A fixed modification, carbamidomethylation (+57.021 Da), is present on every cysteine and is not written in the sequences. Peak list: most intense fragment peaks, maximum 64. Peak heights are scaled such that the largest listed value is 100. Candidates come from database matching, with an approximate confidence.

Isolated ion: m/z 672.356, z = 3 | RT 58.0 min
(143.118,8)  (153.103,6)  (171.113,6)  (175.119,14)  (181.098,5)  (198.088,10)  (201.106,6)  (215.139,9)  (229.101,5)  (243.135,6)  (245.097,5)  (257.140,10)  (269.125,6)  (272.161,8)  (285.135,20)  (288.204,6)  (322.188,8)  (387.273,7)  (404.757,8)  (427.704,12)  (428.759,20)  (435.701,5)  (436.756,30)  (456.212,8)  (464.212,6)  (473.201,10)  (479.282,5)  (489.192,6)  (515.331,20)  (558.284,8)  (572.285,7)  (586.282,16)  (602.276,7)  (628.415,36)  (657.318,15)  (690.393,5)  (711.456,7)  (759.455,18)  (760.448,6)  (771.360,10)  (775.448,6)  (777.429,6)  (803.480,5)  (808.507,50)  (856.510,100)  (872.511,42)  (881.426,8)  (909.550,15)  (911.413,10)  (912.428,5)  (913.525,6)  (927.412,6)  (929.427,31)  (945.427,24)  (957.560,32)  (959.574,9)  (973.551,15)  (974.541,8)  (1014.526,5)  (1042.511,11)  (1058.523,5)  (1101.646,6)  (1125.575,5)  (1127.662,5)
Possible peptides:
1. HFGMIAGGTGITPM[+15.9949]LQVIR [75%]
2. HFGM[+15.9949]IAGGTGITPMLQVIR [25%]
The doubt is over which residue is modified.
Species: Gibberella zeae
Matched peaks under the best match: [(808.507, "y7-CH4SO"), (872.511, "y7"), (628.415, "y5"), (929.427, "b10"), (436.756, "y7²⁺"), (285.135, "b2"), (515.331, "y4"), (586.282, "b5"), (909.550, "y8-CH4SO"), (657.318, "b6"), (973.551, "y8"), (175.119, "y1"), (427.704, "b9-H2O²⁺"), (1042.511, "b11"), (911.413, "b10-H2O"), (473.201, "b4"), (771.360, "b8"), (257.140, "a2"), (215.139, "int. IT"), (404.757, "y7-CH4SO²⁺"), (456.212, "b10-H2O²⁺"), (272.161, "int. TGI"), (558.284, "a5"), (143.118, "int. GI-CO"), (387.273, "y3"), (711.456, "y6-CH4SO"), (572.285, "b12²⁺"), (775.448, "y6"), (288.204, "y2"), (171.113, "int. GI"), (1014.526, "a11"), (245.097, "int. PM[+15.9949]")]

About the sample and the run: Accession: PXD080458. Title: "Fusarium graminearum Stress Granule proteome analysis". The sample under study is from Fusarium graminearum. Sample conditions: extract: stress granule-enriched fraction. For digestion, trypsin was used. The instrument in this experiment was Q Exactive.